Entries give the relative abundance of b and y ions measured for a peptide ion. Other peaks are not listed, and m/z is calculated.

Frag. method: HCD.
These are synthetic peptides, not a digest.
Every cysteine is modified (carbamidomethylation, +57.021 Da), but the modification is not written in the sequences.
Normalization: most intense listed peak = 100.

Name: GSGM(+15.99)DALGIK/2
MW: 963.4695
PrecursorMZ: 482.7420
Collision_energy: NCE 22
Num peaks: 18
145.061 21 b_2
147.113 67 y_1
260.197 20 y_2
317.218 84 y_3
349.118 16 b_4
382.205 13 y_7^2+
410.715 100 y_8^2+
430.302 29 y_4
454.231 50 y_9^2+
464.145 6 b_5
501.340 20 y_5
535.182 9 b_6
616.366 51 y_6
648.266 17 b_7
705.287 10 b_8
763.402 25 y_7
818.371 31 b_9
820.423 64 y_8

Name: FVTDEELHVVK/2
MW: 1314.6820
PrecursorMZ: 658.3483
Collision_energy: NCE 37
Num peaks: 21
147.113 40 y_1
246.181 32 y_2
247.144 87 b_2
345.250 26 y_3
348.192 7 b_3
427.243 2 y_7^2+
463.219 7 b_4
482.309 74 y_4
484.756 6 y_8^2+
535.280 14 y_9^2+
584.814 1 y_10^2+
592.261 2 b_5
595.393 33 y_5
721.304 4 b_6
724.435 22 y_6
853.478 38 y_7
968.505 38 y_8
971.447 6 b_8
1069.552 100 y_9
1168.621 7 y_10
1169.584 2 b_10

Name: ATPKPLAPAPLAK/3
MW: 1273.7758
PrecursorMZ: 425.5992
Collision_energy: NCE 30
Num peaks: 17
147.113 9 y_1
173.092 46 b_2
214.647 8 y_4^2+
218.150 19 y_2
298.692 54 y_6^2+
331.234 7 y_3
428.287 100 y_4
439.279 29 y_9^2+
499.324 20 y_5
503.326 5 y_10^2+
551.853 3 y_11^2+
596.377 97 y_6
608.377 12 b_6
667.414 23 y_7
679.414 10 b_7
780.498 6 y_8
877.551 68 y_9

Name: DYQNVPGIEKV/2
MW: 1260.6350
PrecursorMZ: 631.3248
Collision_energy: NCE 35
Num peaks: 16
118.086 2 y_1
246.181 17 y_2
279.098 14 b_2
321.695 5 y_6^2+
371.229 2 y_7^2+
375.224 13 y_3
407.156 13 b_3
488.308 3 y_4
521.199 14 b_4
545.329 7 y_5
572.785 3 b_10^2+
620.267 9 b_5
642.382 100 y_6
741.451 10 y_7
855.493 11 y_8
983.552 4 y_9

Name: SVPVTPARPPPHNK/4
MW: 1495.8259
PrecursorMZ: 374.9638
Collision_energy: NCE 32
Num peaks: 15
131.081 11 y_2^2+
147.113 22 y_1
187.108 39 b_2
261.156 65 y_2
338.526 30 y_9^3+
345.190 7 y_6^2+
398.215 17 y_3
458.759 11 y_8^2+
495.267 16 y_4
507.286 100 y_9^2+
557.809 53 y_10^2+
592.320 6 y_5
607.344 13 y_11^2+
689.373 35 y_6
1013.564 22 y_9

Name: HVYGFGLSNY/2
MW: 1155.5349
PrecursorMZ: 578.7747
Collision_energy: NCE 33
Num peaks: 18
182.081 35 y_1
237.135 31 b_2
296.124 16 y_2
302.648 2 b_5^2+
331.158 5 b_6^2+
383.156 5 y_3
387.700 1 b_7^2+
400.198 11 b_3
431.216 6 b_8^2+
457.219 13 b_4
488.238 1 b_9^2+
496.240 1 y_4
553.262 1 y_5
604.288 23 b_5
661.309 100 b_6
774.393 35 b_7
861.425 13 b_8
975.468 10 b_9

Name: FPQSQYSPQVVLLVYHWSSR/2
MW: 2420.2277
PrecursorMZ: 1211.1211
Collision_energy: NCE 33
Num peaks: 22
175.119 11 y_1
245.128 18 b_2
262.151 6 y_2
349.183 27 y_3
373.187 19 b_3
460.219 19 b_4
535.262 39 y_4
588.278 26 b_5
672.321 53 y_5
751.341 21 b_6
792.438 6 y_13^2+
835.385 100 y_6
838.373 25 b_7
934.453 46 y_7
1047.537 42 y_8
1137.587 13 y_19^2+
1160.621 44 y_9
1162.553 10 b_10
1259.690 41 y_10
1358.758 12 y_11
1583.869 56 y_13
1670.901 15 y_14

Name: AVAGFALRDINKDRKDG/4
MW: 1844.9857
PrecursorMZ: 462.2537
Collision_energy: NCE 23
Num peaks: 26
171.113 8 b_2
191.066 1 y_2
238.135 1 y_4^2+
242.150 1 b_3
295.648 1 y_5^2+
299.171 1 b_4
359.696 1 y_6^2+
416.717 1 y_7^2+
467.592 1 y_12^3+
473.259 3 y_8^2+
475.262 1 y_4
516.615 3 y_13^3+
517.277 1 b_6
530.773 1 y_9^2+
535.622 11 y_14^3+
559.301 100 y_15^3+
590.289 1 y_5
592.323 4 y_16^3+
608.823 1 y_10^2+
665.365 1 y_11^2+
700.884 1 y_12^2+
718.384 1 y_6
774.418 1 y_13^2+
802.929 1 y_14^2+
832.427 1 y_7
838.447 1 y_15^2+

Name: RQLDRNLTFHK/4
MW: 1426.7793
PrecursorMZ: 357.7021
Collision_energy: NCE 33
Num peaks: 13
142.589 3 y_2^2+
147.113 34 y_1
257.143 11 b_4^2+
284.172 27 y_2
285.167 22 b_2
335.193 49 b_5^2+
392.215 100 b_6^2+
398.251 5 b_3
431.240 14 y_3
448.757 6 b_7^2+
499.281 4 b_8^2+
513.278 16 b_4
532.288 6 y_4

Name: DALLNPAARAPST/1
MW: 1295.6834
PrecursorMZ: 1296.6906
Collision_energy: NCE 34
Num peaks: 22
187.071 5 b_2
207.098 1 y_2
300.155 30 b_3
304.150 10 y_3
375.187 6 y_4
413.239 14 b_4
527.282 12 b_5
531.289 8 y_5
602.326 6 y_6
624.335 4 b_6
673.363 1 y_7
695.372 5 b_7
766.409 6 b_8
770.416 26 y_8
884.458 6 y_9
922.510 42 b_9
993.548 17 b_10
997.543 3 y_10
1090.600 1 b_11
1110.627 3 y_11
1177.632 7 b_12
1181.664 100 y_12

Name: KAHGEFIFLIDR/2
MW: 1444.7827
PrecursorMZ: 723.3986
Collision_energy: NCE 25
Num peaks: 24
175.119 14 y_1
200.139 3 b_2
290.146 3 y_2
337.198 14 b_3
394.220 3 b_4
403.230 2 y_3
516.314 3 y_4
522.287 1 b_9^2+
523.262 5 b_5
623.833 100 y_10^2+
659.351 28 y_11^2+
663.382 7 y_5
670.331 3 b_6
776.466 5 y_6
783.415 5 b_7
923.535 9 y_7
930.483 2 b_8
1043.567 3 b_9
1052.578 6 y_8
1109.599 26 y_9
1156.651 2 b_10
1246.658 5 y_10
1271.678 7 b_11
1317.695 4 y_11

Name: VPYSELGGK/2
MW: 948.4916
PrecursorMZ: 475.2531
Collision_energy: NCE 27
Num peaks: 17
147.113 1 y_1
197.128 5 b_2
204.134 1 y_2
261.156 2 y_3
360.192 1 b_3
374.240 2 y_4
377.193 1 y_7^2+
425.719 100 y_8^2+
447.224 1 b_4
503.282 1 y_5
576.266 1 b_5
590.314 9 y_6
689.350 1 b_6
746.372 1 b_7
753.378 13 y_7
803.393 1 b_8
850.430 9 y_8

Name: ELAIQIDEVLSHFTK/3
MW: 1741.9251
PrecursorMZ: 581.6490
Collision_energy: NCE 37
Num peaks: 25
147.113 24 y_1
243.134 45 b_2
248.160 32 y_2
266.648 2 y_4^2+
310.164 2 y_5^2+
314.171 22 b_3
366.706 5 y_6^2+
395.229 50 y_3
416.240 5 y_7^2+
427.255 4 b_4
480.761 5 y_8^2+
532.288 52 y_4
538.275 15 y_9^2+
555.314 4 b_5
594.817 8 y_10^2+
619.320 98 y_5
658.846 5 y_11^2+
715.388 6 y_12^2+
732.404 100 y_6
748.393 1 b_13^2+
831.472 44 y_7
960.515 27 y_8
1075.542 79 y_9
1188.626 33 y_10
1316.684 5 y_11

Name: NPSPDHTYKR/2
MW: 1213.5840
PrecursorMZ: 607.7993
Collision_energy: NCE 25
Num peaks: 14
175.119 28 y_1
212.103 54 b_2
299.135 17 b_3
352.696 3 y_5^2+
458.735 26 y_7^2+
502.251 100 y_8^2+
511.215 8 b_5
550.778 50 y_9^2+
648.274 4 b_6
704.384 26 y_5
749.321 3 b_7
916.464 74 y_7
1003.496 16 y_8
1040.480 10 b_9